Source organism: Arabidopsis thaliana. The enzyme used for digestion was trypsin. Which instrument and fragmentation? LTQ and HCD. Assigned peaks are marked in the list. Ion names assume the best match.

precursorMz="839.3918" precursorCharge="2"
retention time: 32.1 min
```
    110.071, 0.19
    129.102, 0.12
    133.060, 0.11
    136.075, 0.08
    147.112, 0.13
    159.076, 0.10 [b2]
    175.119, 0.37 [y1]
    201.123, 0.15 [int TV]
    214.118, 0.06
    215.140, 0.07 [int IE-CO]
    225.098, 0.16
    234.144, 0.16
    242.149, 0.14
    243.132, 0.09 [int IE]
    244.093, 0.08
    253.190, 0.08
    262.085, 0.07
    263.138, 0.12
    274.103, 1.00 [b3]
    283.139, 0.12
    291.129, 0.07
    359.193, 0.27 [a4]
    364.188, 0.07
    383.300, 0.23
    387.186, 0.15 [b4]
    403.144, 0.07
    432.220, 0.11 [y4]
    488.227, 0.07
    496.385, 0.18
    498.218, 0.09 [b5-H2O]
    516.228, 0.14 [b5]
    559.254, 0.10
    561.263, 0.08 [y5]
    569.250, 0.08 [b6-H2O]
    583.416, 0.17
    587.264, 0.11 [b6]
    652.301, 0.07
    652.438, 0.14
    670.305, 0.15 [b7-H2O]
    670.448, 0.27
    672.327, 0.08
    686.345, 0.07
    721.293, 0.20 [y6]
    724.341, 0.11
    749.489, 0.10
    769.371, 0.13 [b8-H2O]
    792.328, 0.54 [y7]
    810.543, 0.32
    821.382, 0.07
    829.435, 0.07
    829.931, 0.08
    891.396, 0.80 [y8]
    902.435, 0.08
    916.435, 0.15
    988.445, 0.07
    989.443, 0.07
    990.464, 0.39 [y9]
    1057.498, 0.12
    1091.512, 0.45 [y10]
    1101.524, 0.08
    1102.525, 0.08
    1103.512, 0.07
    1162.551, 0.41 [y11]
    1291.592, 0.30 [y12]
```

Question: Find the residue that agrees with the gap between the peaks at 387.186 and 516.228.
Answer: Gap 129.042: glutamate (E), residue mass 129.043.

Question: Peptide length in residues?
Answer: The peptide is 16 residues long.

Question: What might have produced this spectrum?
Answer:
1. TGDIEATVVAC[+57.0215]EAADR (confident)

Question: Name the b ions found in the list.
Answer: b2, b3, b4, b5 and b6.

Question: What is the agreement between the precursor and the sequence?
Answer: The error is +0.9 ppm, given a calculated m/z of 839.3911.